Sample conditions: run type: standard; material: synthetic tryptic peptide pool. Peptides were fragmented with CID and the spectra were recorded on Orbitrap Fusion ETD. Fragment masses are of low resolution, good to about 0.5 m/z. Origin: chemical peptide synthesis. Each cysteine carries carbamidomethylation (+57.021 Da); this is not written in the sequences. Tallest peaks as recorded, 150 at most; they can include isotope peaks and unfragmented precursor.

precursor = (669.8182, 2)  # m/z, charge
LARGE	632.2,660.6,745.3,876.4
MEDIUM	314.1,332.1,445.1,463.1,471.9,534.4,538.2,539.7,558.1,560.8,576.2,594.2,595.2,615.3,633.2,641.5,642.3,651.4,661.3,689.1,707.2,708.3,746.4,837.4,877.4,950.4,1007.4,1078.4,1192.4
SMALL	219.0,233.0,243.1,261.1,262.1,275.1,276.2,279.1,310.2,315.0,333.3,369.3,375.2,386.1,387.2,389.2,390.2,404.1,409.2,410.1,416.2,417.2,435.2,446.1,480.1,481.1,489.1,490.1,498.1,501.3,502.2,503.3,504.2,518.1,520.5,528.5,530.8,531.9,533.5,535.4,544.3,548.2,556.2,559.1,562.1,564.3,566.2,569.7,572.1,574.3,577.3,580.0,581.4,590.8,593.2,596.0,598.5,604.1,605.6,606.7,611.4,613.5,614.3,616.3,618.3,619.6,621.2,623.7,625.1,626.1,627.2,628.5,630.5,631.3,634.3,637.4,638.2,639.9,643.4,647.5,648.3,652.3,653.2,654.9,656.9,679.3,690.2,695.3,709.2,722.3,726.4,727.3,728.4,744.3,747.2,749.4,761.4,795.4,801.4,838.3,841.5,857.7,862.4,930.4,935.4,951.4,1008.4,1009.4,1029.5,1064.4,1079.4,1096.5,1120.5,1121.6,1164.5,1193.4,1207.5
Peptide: MSIMMLPMEQK (high)
Modified residues: none | Calculated mass: 1337.6216 Da | Error: +0.2 ppm | Bond coverage: 9 of 10 | Neutral mass: 1337.622 Da | Stretches of unproven order: P7-M8
Peak assignments: y2 (275.1), y3 (404.1), y5 (632.2), y6 (745.3), y7 (876.4), y8 (1007.4), y9 (1120.5), y9(2+) (560.8), y10 (1207.5), b2 (219.0), b3 (332.1), b4 (463.1), b5 (594.2), b6 (707.2), b9 (1064.4), b10 (1192.4), y3-18 (386.1), y5-17 (615.3), y6-18 (727.3), b3-18 (314.1), b4-18 (445.1), b5-18 (576.2), a4 (435.2), a5 (566.2), a6 (679.3), p-18(2+) (660.6), b4-18 13C (446.1), b5-18 13C (577.3), y5-17 13C (616.3), y5 13C (633.2), b6 13C (708.3), y6 13C (746.4), y7 13C (877.4), y8 13C (1008.4), y9 13C (1121.6), b10 13C (1193.4)